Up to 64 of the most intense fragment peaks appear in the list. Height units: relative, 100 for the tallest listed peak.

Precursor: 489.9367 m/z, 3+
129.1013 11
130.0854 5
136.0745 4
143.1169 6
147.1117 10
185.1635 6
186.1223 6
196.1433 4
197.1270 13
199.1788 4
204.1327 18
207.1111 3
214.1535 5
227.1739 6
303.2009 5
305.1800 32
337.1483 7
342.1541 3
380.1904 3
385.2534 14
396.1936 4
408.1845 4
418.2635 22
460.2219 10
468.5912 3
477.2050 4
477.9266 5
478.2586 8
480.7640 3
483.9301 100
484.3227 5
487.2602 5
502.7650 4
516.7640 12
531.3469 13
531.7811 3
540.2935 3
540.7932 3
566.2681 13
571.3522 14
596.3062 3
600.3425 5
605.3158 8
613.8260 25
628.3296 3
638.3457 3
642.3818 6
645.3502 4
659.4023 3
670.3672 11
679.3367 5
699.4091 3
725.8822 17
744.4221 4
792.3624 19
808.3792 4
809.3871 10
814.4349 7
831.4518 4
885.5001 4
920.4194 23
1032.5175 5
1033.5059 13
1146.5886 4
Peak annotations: 129.1013 is y1-H2O | 130.0854 is y1-NH3 | 147.1117 is y1 | 186.1223 is y2-H2O | 199.1788 is internal-LI-CO | 204.1327 is y2 | 214.1535 is a2 | 227.1739 is internal-LI | 305.1800 is y3 | 342.1541 is internal-FH[Carbamidomethyl] | 396.1936 is b6-H2O++ | 418.2635 is y4 | 460.2219 is b7-H2O++ | 483.9301 is precursor-H2O+++ | 516.7640 is b8-H2O++ | 531.3469 is y5 | 531.7811 is y9-NH3++ | 540.2935 is y9++ | 540.7932 is y9++ isotope | 566.2681 is b4-NH3 | 605.3158 is y10-NH3++ | 613.8260 is y10++ | 642.3818 is y6-NH3 | 659.4023 is y6 | 670.3672 is y11++ | 792.3624 is b6-NH3 | 809.3871 is b6 | 885.5001 is y8 | 920.4194 is b7-NH3 | 1032.5175 is b8-H2O | 1033.5059 is b8-NH3 | 1146.5886 is b9-NH3
Proposed peptides:
  QLFH[Carbamidomethyl]PEQLITGK [45%]
  QIFH[Carbamidomethyl]PEQLITGK [45%]
Leucine and isoleucine cannot be told apart here.
Observed mass: 1466.788 Da

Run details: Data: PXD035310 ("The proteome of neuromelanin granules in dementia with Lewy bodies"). Sample from Homo sapiens. Digestion: trypsin. Instrument: Orbitrap Fusion Lumos (fragmentation by HCD).